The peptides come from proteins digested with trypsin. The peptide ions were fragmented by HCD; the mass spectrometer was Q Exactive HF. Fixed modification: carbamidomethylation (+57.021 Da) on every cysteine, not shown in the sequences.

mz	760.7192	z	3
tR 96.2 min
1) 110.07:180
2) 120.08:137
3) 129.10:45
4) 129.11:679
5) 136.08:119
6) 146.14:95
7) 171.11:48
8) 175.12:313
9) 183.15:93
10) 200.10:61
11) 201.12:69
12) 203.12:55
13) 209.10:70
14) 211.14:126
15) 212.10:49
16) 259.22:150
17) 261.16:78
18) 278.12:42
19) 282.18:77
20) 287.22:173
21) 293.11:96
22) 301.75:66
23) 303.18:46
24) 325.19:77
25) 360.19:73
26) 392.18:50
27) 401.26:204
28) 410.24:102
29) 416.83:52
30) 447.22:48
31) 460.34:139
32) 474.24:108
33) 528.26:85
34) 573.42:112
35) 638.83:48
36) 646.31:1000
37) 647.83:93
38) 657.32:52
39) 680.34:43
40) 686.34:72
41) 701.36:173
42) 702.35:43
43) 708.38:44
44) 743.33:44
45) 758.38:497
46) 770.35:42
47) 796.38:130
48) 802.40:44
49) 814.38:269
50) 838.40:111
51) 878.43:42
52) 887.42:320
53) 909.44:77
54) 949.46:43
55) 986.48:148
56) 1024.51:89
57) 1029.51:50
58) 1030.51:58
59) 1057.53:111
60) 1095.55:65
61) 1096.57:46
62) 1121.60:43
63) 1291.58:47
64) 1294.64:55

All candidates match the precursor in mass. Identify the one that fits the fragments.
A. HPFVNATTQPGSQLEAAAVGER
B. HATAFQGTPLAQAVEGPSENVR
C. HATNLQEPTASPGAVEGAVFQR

Best fit: B
How many b and y ions match? 2 for A, 13 for B and 4 for C.

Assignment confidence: 0.99
What each peak is:
758.38: y7
887.42: y8
175.12: y1
814.38: b8
110.07: imm(H)
701.36: y6
986.48: y9
120.08: imm(F)
796.38: b8-18
1057.53: y10
410.24: internal-PLAQ
647.83: b13^2
1024.51: b10
528.26: b5
282.18: internal-PLA
209.10: b2
1095.55: b11
1294.64: b13
447.22: b9-18^2
638.83: b13-18^2